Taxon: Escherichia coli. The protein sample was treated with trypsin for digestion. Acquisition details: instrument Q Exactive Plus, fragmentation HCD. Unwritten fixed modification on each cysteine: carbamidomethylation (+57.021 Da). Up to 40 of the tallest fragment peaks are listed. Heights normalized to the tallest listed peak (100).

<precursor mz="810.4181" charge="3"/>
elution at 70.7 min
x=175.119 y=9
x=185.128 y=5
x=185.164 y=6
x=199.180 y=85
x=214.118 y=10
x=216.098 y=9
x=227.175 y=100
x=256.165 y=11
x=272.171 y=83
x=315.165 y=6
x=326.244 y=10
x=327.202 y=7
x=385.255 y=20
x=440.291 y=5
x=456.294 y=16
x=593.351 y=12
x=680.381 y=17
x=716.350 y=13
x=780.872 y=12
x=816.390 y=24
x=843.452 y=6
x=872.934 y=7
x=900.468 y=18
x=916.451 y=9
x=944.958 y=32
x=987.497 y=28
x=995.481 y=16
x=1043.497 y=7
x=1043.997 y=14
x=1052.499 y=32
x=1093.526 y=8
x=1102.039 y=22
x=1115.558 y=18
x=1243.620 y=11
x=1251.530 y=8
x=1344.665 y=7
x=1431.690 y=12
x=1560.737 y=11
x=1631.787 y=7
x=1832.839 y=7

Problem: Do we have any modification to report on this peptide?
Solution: Modifications to report: none.

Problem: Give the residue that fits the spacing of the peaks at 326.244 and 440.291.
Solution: Measured gap 114.047 versus residue mass 114.043: a match to asparagine (N).

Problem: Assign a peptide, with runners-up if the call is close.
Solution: LLVNTGSLAESTQQSGYSHAIPR
How sure: 99%

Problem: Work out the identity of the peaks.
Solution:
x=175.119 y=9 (y1)
x=185.128 y=5 (internal LA)
x=185.164 y=6 (n/a)
x=199.180 y=85 (a2)
x=214.118 y=10 (internal VN)
x=216.098 y=9 (internal NT)
x=227.175 y=100 (b2)
x=256.165 y=11 (n/a)
x=272.171 y=83 (y2)
x=315.165 y=6 (internal VNT)
x=326.244 y=10 (b3)
x=327.202 y=7 (internal LVN)
x=385.255 y=20 (y3)
x=440.291 y=5 (b4)
x=456.294 y=16 (y4)
x=593.351 y=12 (y5)
x=680.381 y=17 (y6)
x=716.350 y=13 (y13²⁺)
x=780.872 y=12 (y14²⁺)
x=816.390 y=24 (y15²⁺)
x=843.452 y=6 (y7)
x=872.934 y=7 (y16²⁺)
x=900.468 y=18 (y8)
x=916.451 y=9 (y17²⁺)
x=944.958 y=32 (y18²⁺)
x=987.497 y=28 (y9)
x=995.481 y=16 (y19²⁺)
x=1043.497 y=7 (y20-H2O²⁺)
x=1043.997 y=14 (y20-NH3²⁺)
x=1052.499 y=32 (y20²⁺)
x=1093.526 y=8 (y21-NH3²⁺)
x=1102.039 y=22 (y21²⁺)
x=1115.558 y=18 (y10)
x=1243.620 y=11 (y11)
x=1251.530 y=8 (n/a)
x=1344.665 y=7 (y12)
x=1431.690 y=12 (y13)
x=1560.737 y=11 (y14)
x=1631.787 y=7 (y15)
x=1832.839 y=7 (n/a)